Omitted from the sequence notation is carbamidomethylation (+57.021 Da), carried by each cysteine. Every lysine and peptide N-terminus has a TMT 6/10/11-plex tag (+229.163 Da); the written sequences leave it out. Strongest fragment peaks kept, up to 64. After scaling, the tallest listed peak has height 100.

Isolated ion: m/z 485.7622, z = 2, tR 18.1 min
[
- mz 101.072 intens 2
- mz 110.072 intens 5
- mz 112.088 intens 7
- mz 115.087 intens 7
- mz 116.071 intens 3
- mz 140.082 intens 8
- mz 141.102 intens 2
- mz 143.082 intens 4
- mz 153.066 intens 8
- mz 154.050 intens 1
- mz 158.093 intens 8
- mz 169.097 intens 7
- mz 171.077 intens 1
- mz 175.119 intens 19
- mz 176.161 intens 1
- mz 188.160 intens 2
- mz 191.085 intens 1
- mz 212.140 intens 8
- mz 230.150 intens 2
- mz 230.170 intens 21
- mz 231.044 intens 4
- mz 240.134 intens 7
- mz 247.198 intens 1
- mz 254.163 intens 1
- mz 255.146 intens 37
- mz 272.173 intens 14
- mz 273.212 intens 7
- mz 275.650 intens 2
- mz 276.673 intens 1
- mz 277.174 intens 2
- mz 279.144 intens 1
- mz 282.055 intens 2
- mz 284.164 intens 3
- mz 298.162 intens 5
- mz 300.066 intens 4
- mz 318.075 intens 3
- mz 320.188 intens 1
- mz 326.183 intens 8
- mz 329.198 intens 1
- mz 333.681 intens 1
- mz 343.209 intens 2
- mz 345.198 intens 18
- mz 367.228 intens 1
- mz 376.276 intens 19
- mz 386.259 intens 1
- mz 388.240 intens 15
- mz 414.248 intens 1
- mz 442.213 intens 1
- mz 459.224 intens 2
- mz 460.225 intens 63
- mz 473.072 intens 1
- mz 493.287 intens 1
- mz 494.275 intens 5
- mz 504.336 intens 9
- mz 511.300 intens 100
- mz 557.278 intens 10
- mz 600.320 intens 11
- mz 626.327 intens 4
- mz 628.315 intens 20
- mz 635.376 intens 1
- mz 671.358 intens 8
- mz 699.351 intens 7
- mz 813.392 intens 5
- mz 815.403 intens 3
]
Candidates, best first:
  DDPAAPR 0.99
Chemical formula: C38[13C]4H68N11[15N]O14
Calculated mass: 969.5082 Da
Precursor error: +1.6 ppm
Share of listed intensity explained: 74%
From protein: PDZ and LIM domain protein 3 (Pdlim3, O70209)
Location: 194-200
Protein's organism: Mus musculus
Measured neutral mass: 969.510 Da
Residues whose order the peaks leave open: none
Assigned peaks:
112.09 immonium R-17
115.09 internal AA-28
141.10 internal PA-28
143.08 internal AA
158.09 y1-17
169.10 internal PA
175.12 y1
230.17 intact tag
240.13 internal PAA
254.16 y2-18
255.15 y2-17
272.17 y2
326.18 y3-17
343.21 y3
345.20 b1
414.25 y4
442.21 b2-18
460.23 b2
494.28 y5-17
511.30 y5
557.28 b3
600.32 a4
626.33 y6
628.32 b4
671.36 a5
699.35 b5

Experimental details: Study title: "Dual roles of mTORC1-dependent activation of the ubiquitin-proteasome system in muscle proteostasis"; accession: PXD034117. Taxon: Mus musculus. Proteomics of mouse muscle with chronic mTORC1 stimulation through muscle-specific Tsc1 deletion, with or without PKB/Akt stimulation, compared with controls. The study tests how mTORC1 drives ubiquitin-proteasome system stimulation and muscle atrophy. Sample conditions: material: skeletal muscle. Proteins were cut into peptides with trypsin. Recorded on Q Exactive HF.